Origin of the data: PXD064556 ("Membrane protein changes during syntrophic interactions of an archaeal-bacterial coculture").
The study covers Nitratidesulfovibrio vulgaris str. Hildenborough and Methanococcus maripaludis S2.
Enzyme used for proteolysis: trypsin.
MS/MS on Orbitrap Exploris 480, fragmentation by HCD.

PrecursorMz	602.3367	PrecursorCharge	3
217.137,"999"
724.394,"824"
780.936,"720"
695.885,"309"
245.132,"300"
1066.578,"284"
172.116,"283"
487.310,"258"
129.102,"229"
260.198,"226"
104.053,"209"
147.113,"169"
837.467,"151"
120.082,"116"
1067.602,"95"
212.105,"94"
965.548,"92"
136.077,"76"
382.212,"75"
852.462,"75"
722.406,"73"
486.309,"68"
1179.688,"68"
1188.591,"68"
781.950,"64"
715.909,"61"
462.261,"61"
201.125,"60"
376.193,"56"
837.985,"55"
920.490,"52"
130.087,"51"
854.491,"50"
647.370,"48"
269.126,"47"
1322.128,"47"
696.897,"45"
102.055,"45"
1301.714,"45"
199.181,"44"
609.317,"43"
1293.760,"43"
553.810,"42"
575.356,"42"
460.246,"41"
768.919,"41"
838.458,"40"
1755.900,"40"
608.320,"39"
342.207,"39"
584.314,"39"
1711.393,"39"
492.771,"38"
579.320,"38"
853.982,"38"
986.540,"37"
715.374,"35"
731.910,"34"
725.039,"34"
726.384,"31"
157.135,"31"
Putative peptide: MIIGPNITKDFLSDLK
Assignment confidence: 99%
Modifications: none | Error: +4.3 ppm | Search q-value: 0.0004 | Source protein: dUTP diphosphatase (dut, Q6LYB6) | Organism: Methanococcus maripaludis | Precursor neutral mass: 1803.988 Da | Residues whose order the peaks leave open: M1-I2, P5-I7, T8-D10, F11-L12, S13-D14
Explained peaks: 147.113 is y1 | 260.198 is y2 | 462.261 is y4 | 722.406 is y6 | 1066.578 is y9 | 695.885 is y12^2 | 724.394 is y13^2 | 780.936 is y14^2 | 245.132 is b2 | 129.102 is y1-H2O | 130.087 is y1-NH3 | 608.320 is b6-H2O | 217.137 is a2 | 201.125 is int. LS | 212.105 is int. PN | 269.126 is int. GPN | 382.212 is int. IGPN | 104.053 is imm M | 120.082 is imm F